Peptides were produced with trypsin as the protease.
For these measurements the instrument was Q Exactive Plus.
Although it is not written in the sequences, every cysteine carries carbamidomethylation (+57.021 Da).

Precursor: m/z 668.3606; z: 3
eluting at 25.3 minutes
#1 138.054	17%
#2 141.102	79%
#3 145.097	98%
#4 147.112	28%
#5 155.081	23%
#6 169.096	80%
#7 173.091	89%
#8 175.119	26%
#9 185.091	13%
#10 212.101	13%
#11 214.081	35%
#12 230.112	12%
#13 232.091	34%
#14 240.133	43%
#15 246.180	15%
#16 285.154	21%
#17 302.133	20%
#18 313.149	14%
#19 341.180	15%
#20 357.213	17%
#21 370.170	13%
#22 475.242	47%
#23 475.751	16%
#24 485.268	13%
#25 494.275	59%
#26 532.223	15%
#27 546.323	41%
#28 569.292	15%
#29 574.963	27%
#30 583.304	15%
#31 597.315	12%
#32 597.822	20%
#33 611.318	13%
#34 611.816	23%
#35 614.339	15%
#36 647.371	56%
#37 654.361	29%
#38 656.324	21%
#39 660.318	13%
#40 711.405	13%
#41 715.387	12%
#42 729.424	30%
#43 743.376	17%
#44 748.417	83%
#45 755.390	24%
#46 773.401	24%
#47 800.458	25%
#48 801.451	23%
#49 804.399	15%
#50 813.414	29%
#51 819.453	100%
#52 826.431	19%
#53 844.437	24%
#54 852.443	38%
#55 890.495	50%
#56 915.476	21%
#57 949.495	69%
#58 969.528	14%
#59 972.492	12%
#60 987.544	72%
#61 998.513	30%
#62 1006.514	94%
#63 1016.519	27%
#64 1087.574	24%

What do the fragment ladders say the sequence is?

The precursor ion (m/z 668.3606, charge 3+) has a neutral mass of 2002.060 Da.

The y ions, taken from the C-terminus, build up from water plus a proton (19.018):
y1 147.112: +128.094 = K
y2 246.180: +99.068 = V
y ion 546.323: +300.143 = residues left unassigned
y ion 647.371: +101.048 = T
y ion 748.417: +101.046 = T
y ion 819.453: +71.036 = A
y ion 890.495: +71.042 = A
y ion 987.544: +97.049 = P
Difference between MH+ and the last y ion: 1015.52 = residues left unassigned

b-ion ladder, read starting at the N-terminus, from a single proton (1.007):
b2 173.091: +172.084 = a mass that would fit A + T
b3 302.133: +129.042 = E
b5 532.223: +230.090 = a mass that would fit E + T, or M + V
b6 660.318: +128.095 = K
b7 773.401: +113.083 = L/I
b8 844.437: +71.036 = A
b9 915.476: +71.039 = A
b10 1016.519: +101.043 = T

The steps fix (172.084 Da)E(230.090 Da)KLAATPAATT(300.143 Da)VK, where a mass stands for residues that they leave open. I and L are not distinguished.

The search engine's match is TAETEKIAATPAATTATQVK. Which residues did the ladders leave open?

172.084: TA, 172.085 by calculation
230.090: TE, 230.090 by calculation
300.143: ATQ, 300.143 by calculation
Total: 2002.058 Da calculated, 2002.060 Da from the precursor.

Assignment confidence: 99%
Fragment assignments:
141.102 → internal PA-CO
145.097 → a2
147.112 → y1
155.081 → b2-H2O
169.096 → internal PA
173.091 → b2
212.101 → internal TQ-H2O
230.112 → internal TQ
240.133 → internal PAA
246.180 → y2
302.133 → b3
341.180 → internal AATP
357.213 → y3-NH3
485.268 → y10-H2O^2
494.275 → y10^2
532.223 → b5
546.323 → y5
647.371 → y6
660.318 → b6
748.417 → y7
755.390 → b7-H2O
773.401 → b7
819.453 → y8
826.431 → b8-H2O
844.437 → b8
890.495 → y9
915.476 → b9
969.528 → y10-H2O
987.544 → y10
998.513 → b10-H2O
1016.519 → b10